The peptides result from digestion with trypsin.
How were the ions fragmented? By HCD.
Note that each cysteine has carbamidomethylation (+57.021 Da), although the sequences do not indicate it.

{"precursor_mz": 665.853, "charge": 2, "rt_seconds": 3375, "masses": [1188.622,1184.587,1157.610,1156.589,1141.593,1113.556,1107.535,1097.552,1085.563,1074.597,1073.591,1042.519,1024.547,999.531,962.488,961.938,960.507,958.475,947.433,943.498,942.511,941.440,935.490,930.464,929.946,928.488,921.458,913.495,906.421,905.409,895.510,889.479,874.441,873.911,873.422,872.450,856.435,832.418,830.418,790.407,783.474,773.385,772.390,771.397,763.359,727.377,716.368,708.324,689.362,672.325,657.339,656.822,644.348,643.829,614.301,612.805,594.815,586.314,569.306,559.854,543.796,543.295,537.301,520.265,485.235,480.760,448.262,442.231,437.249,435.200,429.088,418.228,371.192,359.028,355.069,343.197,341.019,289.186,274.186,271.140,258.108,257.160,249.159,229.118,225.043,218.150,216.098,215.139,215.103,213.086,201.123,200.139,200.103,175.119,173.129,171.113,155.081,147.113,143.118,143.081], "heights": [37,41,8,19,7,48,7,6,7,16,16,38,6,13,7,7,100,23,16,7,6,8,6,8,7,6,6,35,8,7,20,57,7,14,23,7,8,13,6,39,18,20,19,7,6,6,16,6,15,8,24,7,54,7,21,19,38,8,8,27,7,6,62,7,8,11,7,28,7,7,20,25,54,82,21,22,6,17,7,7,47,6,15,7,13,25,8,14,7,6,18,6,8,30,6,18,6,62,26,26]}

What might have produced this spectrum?
* (carb)-VDLAVTRDEAAK (0.99)

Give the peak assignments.
- b1, 143.08
- int. AV-CO, 143.12
- y1, 147.11
- int. AV, 171.11
- y2-H2O, 200.14
- y2-NH3, 201.12
- y2, 218.15
- int. DL, 229.12
- b2, 258.11
- y3, 289.19
- a3, 343.20
- b3, 371.19
- y4, 418.23
- b4, 442.23
- y9++, 480.76
- y10++, 537.30
- y11++, 594.82
- parent-NH3++, 657.34
- y6-NH3, 672.33
- y6, 689.36
- y7-H2O, 772.39
- y7-NH3, 773.39
- y7, 790.41
- y8-NH3, 872.45
- y8, 889.48
- y9-H2O, 942.51
- y9-NH3, 943.50
- y9, 960.51
- b9, 1042.52
- y10, 1073.59
- y10 M+1, 1074.60
- a10, 1085.56
- b10, 1113.56
- a11, 1156.59
- b11, 1184.59
- y11, 1188.62

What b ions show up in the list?
b1, b2, b3, b4, b9, b10 and b11.

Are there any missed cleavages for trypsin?
Missed sites: 1, after R7.